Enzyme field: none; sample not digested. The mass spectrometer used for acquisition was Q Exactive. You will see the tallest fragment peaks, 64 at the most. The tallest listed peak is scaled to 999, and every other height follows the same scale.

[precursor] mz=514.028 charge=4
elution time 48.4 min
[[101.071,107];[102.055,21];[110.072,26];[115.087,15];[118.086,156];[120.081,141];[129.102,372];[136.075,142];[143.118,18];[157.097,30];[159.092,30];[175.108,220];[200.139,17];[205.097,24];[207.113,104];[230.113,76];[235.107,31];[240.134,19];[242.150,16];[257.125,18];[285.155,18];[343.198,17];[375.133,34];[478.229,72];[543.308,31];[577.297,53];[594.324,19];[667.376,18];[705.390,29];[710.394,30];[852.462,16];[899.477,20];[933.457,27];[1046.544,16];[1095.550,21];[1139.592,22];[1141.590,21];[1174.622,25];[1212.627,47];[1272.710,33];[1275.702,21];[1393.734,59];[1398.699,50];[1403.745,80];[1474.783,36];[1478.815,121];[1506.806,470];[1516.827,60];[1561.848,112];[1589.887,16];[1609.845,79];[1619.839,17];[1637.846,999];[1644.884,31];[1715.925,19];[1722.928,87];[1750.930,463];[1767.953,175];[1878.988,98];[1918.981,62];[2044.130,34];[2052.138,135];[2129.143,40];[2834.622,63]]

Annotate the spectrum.
118.086 y1 | 175.108 y2 | 235.107 b2 | 478.229 b4 | 577.297 b5 | 705.390 b6 | 852.462 b7 | 1095.550 b10 | 1393.734 b13 | 1506.806 b14 | 1637.846 b15 | 1750.930 b16 | 1878.988 b17 | 157.097 y2-H2O | 285.155 y3-H2O | 1619.839 b15-H2O | 1918.981 b18-NH3 | 207.113 a2 | 1478.815 a14 | 1609.845 a15 | 1722.928 a16 | 200.139 internal AK | 205.097 internal FG | 242.150 internal LQ | 343.198 internal KDV | 101.071 immonium Q | 120.081 immonium F | 136.075 immonium Y

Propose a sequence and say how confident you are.
YAKDVKFGADARALMLQGV - near certain, 99%